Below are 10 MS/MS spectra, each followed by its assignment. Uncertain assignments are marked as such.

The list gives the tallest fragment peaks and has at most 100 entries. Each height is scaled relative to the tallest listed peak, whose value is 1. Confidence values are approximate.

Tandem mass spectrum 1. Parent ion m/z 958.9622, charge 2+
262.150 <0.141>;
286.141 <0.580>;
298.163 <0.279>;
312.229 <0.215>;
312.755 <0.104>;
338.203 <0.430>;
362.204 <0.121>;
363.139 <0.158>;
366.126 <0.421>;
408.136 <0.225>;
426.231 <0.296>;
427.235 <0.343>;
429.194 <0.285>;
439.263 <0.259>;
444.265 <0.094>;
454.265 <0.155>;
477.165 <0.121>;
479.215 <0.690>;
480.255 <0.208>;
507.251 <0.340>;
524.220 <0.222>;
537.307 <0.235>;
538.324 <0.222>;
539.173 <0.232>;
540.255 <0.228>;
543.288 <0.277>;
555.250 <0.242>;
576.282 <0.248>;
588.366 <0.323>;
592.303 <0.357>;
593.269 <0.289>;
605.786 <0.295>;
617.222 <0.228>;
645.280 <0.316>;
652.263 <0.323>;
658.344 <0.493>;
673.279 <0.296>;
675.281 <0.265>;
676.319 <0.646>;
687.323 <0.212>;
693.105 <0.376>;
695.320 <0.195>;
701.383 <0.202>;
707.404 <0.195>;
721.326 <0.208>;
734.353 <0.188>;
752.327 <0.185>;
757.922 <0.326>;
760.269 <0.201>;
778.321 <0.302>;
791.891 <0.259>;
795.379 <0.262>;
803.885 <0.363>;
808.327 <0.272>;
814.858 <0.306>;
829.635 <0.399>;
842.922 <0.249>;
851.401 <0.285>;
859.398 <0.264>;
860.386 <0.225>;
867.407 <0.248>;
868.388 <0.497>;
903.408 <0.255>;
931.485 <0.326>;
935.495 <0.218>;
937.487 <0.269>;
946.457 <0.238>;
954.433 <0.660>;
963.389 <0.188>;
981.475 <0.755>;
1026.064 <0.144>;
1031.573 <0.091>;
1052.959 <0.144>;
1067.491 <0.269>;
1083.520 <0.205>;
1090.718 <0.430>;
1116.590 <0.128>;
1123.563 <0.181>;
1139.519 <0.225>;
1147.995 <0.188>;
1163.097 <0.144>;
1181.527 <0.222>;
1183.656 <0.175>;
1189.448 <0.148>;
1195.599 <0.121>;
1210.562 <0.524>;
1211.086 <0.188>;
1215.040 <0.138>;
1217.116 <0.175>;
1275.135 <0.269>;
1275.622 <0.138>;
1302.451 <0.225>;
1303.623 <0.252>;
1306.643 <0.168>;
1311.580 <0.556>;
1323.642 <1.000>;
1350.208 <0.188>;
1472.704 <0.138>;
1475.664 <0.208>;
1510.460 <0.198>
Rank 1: VVLMYDEIFMTEDPSK - 45%
Interpreted peaks: 312.229 is b3+, 429.194 is y4-NH3+, 676.319 is y6+, 954.433 is y8+, 1067.491 is y9+, 1311.580 is y11+

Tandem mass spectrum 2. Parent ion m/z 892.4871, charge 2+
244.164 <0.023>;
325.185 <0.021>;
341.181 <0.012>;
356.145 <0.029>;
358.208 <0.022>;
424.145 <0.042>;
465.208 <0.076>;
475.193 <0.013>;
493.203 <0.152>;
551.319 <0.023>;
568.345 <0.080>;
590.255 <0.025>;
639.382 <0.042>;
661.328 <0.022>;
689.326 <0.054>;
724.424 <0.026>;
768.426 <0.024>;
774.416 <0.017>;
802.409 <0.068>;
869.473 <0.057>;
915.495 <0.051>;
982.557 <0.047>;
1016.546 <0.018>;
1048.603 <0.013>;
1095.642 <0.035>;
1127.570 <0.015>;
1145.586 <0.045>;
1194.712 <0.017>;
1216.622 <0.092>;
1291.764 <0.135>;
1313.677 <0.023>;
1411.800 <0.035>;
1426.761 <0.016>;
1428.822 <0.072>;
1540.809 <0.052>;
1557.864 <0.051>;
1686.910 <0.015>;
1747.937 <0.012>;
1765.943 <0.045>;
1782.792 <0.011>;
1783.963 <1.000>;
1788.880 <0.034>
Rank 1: unknown

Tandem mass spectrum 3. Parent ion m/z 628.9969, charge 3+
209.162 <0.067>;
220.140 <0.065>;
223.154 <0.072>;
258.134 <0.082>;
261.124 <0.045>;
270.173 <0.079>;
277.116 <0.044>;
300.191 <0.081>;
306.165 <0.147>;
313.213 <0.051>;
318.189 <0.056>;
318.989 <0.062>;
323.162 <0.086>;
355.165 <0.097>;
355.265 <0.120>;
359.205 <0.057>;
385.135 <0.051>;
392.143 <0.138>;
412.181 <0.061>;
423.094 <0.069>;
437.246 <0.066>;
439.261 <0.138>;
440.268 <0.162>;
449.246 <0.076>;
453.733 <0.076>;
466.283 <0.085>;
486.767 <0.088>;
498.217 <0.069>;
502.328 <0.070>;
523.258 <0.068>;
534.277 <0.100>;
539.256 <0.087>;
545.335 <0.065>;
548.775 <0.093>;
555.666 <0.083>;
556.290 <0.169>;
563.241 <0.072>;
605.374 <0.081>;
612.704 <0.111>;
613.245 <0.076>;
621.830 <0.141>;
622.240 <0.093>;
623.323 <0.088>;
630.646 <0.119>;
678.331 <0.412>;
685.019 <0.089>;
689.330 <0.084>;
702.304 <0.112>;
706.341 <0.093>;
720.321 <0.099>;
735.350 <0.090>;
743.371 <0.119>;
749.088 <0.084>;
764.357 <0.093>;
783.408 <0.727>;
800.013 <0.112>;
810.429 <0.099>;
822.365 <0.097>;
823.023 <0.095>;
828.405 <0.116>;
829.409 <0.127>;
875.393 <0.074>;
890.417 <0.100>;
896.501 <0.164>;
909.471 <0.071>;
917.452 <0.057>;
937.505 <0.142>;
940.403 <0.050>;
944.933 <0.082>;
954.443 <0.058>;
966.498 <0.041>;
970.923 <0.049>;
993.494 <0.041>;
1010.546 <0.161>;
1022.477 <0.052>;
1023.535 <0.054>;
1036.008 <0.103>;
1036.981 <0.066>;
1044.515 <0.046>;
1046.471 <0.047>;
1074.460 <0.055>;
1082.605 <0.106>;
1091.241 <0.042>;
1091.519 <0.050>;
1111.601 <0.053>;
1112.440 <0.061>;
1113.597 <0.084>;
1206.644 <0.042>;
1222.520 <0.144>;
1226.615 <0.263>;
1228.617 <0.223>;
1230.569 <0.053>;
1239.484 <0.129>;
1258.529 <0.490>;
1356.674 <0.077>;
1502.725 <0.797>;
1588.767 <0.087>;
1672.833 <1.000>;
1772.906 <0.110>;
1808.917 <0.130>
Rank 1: no confident match

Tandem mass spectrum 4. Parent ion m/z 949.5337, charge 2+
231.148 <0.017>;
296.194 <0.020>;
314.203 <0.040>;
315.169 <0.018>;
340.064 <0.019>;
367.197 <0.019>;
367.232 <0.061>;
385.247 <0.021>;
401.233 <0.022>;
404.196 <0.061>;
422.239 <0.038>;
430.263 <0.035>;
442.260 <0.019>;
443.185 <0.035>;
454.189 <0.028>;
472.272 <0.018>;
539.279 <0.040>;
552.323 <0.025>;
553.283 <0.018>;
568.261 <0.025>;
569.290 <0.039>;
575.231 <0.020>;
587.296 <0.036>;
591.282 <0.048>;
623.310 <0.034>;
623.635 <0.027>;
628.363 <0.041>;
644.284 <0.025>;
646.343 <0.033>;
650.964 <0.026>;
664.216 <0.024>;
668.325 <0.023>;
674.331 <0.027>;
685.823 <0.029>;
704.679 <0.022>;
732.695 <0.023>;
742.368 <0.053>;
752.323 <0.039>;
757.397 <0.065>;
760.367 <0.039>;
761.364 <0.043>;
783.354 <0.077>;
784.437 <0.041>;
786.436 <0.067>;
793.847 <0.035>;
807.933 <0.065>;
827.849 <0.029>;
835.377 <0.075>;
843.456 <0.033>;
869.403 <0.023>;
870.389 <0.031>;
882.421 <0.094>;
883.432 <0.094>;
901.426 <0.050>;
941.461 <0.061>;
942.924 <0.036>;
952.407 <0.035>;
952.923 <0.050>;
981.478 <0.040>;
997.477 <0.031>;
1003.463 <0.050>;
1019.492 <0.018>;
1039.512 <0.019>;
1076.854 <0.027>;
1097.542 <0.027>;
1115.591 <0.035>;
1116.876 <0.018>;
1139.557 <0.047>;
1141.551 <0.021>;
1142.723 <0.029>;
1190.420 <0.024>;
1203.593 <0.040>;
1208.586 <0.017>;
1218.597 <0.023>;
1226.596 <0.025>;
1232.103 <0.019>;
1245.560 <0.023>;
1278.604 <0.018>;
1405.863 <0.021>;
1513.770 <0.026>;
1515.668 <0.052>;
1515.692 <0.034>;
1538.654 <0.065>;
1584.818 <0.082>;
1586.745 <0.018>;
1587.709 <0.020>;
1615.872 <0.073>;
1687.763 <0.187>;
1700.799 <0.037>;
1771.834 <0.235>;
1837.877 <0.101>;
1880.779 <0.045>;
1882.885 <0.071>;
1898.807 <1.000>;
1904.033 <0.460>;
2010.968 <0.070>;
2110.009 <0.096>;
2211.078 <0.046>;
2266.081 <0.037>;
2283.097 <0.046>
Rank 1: no confident match

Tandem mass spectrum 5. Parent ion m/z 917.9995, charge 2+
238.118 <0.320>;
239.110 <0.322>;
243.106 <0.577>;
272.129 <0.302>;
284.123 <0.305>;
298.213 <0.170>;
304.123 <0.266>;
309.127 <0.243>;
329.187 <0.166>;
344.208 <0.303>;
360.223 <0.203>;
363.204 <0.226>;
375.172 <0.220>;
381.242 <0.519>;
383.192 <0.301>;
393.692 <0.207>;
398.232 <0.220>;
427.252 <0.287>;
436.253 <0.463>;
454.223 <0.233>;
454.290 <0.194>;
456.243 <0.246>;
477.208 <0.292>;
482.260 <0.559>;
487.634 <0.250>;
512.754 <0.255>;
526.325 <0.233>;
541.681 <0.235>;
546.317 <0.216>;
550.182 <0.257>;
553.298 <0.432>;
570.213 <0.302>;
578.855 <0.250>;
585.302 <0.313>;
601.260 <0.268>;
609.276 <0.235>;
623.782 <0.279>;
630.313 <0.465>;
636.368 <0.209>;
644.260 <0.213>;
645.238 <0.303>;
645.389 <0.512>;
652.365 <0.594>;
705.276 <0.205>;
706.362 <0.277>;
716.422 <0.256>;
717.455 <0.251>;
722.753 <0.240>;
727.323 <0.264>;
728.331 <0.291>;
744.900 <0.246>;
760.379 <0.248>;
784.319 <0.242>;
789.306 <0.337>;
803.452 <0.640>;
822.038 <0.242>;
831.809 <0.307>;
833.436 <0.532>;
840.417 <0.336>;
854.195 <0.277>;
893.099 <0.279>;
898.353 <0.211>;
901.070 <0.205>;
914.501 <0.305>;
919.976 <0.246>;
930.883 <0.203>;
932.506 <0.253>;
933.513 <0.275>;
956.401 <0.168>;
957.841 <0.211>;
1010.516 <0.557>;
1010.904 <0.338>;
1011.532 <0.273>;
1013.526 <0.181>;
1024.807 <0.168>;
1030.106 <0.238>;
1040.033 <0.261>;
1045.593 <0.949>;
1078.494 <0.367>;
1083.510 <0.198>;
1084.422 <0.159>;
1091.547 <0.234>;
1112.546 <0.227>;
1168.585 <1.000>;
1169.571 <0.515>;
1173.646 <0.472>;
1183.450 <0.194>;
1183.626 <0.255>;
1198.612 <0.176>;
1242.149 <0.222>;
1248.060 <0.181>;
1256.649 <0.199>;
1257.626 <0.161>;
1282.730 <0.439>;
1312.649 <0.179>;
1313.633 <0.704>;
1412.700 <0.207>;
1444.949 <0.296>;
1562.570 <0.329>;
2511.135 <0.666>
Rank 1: no reliable match

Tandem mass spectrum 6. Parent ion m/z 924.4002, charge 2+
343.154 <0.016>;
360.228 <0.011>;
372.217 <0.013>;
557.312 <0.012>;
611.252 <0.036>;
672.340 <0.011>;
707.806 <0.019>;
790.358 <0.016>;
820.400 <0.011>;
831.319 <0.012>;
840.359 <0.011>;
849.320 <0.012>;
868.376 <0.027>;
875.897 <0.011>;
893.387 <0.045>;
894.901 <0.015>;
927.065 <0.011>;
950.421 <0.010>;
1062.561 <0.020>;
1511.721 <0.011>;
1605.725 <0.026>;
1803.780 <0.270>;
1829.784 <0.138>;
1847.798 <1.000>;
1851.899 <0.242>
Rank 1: unknown

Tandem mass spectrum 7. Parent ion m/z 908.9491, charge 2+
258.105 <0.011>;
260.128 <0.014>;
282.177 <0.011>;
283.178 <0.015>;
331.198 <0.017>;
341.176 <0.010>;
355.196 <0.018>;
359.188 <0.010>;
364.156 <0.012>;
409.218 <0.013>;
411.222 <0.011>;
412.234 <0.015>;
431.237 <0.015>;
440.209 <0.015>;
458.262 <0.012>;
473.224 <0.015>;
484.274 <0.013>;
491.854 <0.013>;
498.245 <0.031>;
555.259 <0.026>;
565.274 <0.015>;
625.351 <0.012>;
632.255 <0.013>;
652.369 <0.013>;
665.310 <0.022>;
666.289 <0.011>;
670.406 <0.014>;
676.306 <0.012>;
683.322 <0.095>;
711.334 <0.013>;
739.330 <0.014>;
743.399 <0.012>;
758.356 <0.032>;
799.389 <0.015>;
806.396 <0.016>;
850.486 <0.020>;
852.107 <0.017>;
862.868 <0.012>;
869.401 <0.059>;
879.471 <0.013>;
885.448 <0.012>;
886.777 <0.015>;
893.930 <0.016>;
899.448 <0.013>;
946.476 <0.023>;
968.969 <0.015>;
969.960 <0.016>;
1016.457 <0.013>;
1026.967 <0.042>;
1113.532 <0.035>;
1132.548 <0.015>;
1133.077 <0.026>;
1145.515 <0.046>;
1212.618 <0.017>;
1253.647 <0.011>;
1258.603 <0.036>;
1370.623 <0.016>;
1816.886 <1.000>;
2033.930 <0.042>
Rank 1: EETLREEELEKQQR - 85%
Theoretical neutral mass: 1815.8963 Da
Interpreted peaks: 431.237 is y3+, 473.224 is b4+, 565.274 is b9++, 869.401 is b7-H2O+, 1016.457 is b8+

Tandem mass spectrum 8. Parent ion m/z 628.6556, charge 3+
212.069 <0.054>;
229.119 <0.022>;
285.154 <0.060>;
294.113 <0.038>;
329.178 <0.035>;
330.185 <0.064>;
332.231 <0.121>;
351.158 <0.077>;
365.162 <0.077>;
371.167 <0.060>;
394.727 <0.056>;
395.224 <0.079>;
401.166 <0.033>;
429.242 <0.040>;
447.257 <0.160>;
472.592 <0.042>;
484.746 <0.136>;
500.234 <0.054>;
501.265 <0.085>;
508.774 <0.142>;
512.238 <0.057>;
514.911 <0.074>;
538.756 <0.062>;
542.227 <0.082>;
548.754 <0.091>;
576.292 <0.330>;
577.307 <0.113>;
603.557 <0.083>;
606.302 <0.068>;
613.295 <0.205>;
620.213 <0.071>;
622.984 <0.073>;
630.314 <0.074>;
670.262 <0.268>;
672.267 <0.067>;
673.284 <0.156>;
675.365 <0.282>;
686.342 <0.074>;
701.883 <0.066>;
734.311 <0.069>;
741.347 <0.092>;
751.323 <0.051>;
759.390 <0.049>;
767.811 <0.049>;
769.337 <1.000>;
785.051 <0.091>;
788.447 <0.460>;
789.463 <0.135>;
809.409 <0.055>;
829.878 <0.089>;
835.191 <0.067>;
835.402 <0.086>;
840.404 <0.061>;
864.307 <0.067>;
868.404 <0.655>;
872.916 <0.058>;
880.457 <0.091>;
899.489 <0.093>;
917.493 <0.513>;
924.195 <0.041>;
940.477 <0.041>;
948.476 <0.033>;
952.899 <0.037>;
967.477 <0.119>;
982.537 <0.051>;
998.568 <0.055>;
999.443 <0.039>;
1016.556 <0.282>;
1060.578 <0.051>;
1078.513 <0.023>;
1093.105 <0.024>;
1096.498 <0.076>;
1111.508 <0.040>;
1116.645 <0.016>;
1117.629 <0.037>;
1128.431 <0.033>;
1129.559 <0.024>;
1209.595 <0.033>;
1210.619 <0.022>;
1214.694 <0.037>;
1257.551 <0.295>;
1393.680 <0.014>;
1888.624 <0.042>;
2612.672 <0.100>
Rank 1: EHHM[Oxidation]LGFVEDGRSILK - 40%
Interpreted peaks: 394.727 is y7++, 508.774 is y9++, 548.754 is b9++, 622.984 is precursor-NH3+++, 788.447 is y7+, 809.409 is y14++, 899.489 is y8-H2O+, 917.493 is y8+, 998.568 is y9-H2O+, 1016.556 is y9+, 1096.498 is b9+

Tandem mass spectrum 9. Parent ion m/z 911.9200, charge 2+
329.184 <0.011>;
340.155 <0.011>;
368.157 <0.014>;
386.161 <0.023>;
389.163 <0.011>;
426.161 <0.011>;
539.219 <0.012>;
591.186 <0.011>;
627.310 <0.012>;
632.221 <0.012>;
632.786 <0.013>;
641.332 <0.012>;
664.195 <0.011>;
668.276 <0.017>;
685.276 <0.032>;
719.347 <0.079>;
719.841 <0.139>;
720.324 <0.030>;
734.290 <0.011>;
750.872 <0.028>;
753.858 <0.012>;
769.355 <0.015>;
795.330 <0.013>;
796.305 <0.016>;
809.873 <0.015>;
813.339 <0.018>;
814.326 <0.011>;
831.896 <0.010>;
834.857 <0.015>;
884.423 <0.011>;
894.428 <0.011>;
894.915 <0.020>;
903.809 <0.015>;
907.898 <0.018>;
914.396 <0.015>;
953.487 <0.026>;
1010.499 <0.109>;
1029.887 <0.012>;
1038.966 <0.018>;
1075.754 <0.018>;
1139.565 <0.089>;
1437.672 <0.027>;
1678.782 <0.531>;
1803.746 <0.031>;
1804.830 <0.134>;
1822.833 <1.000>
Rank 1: not identified

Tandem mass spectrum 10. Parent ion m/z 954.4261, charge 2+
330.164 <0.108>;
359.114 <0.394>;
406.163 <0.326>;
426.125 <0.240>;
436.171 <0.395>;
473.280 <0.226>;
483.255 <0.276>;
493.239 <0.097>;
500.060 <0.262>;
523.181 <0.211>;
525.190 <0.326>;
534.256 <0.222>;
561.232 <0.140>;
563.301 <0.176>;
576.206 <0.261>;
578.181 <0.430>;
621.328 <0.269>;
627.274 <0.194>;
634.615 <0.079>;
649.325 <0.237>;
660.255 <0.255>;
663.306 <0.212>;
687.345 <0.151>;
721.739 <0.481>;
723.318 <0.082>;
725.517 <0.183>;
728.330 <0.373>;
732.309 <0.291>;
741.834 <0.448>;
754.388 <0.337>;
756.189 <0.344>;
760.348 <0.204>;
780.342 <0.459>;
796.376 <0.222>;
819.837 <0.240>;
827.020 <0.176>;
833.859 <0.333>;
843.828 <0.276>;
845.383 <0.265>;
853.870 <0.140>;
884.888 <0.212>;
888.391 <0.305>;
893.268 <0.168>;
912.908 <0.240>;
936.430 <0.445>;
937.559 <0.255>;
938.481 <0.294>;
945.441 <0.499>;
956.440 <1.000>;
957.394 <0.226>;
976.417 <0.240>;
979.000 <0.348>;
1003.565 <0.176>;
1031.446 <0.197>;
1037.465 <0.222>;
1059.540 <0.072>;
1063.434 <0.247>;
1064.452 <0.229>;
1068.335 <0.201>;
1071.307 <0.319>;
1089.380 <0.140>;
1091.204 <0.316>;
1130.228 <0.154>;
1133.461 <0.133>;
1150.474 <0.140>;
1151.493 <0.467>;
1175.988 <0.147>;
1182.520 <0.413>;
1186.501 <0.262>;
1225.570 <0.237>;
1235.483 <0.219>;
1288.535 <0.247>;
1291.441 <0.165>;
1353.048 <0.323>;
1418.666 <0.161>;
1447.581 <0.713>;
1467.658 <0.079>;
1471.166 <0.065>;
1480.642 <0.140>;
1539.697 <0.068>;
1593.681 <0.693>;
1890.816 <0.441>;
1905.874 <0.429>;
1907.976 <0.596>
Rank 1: no confident match

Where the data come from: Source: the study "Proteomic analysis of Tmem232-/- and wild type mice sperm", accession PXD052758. Origin (species): Mus musculus. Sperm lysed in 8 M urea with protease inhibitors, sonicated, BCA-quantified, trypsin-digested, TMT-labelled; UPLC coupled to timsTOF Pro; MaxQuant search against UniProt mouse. The protein sample was treated with trypsin for digestion. The spectra were recorded on timsTOF Pro. Where isotope peaks gave a fragment's charge, it was converted to its singly charged m/z.